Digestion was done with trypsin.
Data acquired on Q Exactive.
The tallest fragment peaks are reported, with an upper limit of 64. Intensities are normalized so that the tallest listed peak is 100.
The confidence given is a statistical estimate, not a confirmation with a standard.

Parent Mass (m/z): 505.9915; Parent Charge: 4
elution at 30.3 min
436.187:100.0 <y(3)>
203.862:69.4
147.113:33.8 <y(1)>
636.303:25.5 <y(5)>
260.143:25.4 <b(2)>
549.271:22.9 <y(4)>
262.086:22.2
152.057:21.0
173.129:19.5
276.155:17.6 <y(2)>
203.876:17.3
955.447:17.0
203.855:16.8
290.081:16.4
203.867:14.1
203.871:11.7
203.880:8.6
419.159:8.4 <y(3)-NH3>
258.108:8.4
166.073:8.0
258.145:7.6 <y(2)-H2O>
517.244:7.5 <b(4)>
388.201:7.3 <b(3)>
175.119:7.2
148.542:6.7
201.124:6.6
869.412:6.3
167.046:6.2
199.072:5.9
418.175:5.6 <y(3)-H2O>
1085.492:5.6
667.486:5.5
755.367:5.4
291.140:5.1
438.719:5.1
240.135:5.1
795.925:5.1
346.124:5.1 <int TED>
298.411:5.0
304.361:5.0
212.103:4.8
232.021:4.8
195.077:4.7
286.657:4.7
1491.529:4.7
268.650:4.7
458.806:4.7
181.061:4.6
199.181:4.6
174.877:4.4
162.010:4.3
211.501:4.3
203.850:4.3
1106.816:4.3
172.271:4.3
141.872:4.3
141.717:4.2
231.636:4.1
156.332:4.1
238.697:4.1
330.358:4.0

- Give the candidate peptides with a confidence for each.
  MKQEPVRTEDGNSIC(cam)EK
ID confidence: 0.99

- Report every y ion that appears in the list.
  y1, y2, y3, y4 and y5.